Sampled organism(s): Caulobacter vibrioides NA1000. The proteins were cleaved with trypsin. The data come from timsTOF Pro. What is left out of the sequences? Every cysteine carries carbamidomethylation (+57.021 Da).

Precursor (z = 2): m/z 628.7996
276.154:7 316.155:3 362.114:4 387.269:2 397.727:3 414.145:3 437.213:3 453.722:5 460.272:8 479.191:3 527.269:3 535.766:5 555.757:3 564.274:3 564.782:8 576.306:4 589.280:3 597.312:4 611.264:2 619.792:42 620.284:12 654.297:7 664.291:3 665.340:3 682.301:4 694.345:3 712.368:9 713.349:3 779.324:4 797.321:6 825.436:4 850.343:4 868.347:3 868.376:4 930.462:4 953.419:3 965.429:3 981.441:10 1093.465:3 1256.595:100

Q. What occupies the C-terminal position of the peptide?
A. K (lysine).

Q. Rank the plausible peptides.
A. EGMNLHDAIEK (99%)

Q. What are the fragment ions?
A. 276.154 -> y2, 460.272 -> y4, 712.368 -> y6, 825.436 -> y7, 535.766 -> y9^2+, 564.274 -> y10^2+, 682.301 -> b6, 797.321 -> b7, 868.376 -> b8, 981.441 -> b9, 555.757 -> b10^2+, 694.345 -> y6-H2O, 414.145 -> b4-H2O, 664.291 -> b6-H2O, 779.324 -> b7-H2O, 850.343 -> b8-H2O, 1093.465 -> b10-NH3, 654.297 -> a6, 619.792 -> parent-H2O^2+, 620.284 -> parent-NH3^2+, 1256.595 -> parent, 437.213 -> internal LHDA